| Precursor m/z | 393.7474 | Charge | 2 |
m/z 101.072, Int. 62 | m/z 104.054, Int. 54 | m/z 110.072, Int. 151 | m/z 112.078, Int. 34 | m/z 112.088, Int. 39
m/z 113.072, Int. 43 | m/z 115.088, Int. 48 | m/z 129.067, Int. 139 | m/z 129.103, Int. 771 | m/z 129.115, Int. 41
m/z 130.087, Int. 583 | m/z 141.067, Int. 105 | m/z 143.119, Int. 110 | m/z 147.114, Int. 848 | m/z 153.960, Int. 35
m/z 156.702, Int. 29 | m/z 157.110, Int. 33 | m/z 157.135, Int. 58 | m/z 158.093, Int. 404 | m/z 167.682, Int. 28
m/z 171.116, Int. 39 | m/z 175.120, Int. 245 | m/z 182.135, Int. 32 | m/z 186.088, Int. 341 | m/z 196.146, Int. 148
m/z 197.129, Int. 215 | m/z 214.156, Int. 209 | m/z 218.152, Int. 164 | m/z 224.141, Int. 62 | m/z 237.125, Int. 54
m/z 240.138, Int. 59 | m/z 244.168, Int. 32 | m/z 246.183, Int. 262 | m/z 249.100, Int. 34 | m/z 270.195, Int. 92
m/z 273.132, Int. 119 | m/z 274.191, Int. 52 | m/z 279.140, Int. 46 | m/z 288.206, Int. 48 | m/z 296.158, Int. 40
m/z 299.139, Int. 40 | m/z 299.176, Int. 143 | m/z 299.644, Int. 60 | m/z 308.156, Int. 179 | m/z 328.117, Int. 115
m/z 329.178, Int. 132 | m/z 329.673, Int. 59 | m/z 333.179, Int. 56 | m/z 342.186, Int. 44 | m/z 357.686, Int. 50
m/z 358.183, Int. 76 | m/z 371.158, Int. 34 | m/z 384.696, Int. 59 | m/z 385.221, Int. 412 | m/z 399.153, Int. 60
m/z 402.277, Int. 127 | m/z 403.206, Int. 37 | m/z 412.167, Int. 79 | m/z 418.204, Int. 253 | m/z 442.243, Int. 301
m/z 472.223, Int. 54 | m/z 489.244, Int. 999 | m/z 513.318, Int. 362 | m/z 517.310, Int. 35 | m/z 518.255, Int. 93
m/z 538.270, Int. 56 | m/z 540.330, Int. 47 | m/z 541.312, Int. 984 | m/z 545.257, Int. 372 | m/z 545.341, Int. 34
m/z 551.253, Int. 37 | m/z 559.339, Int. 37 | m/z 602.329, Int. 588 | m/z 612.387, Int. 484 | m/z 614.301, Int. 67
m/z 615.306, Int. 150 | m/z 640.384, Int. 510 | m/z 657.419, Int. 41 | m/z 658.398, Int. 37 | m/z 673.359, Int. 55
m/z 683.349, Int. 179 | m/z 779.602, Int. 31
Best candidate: QKQGVVK
Match confidence: 0.65
Close rivals: something else 0.35
Annotation:
- a1, 101.07
- y1-H2O, 129.10
- y1-NH3, 130.09
- y1, 147.11
- b2-NH3, 240.14
- y2, 246.18
- b3, 385.22
- y4, 402.28
- b4, 442.24
- a5, 513.32
- b5, 541.31
- a6, 612.39
- b6, 640.38

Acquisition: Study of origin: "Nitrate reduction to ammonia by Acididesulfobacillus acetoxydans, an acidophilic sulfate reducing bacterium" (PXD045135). The sample was taken from Acididesulfobacillus acetoxydans. The sample: strain: DSM 29876; material: cells; medium: anoxic basal medium with glycerol and yeast extract; time: mid-exponential phase; treatment: nitrate as electron acceptor (20 mM nitrate). The digestion used trypsin. Tandem mass spectra were obtained on Orbitrap Exploris 480 by means of HCD fragmentation.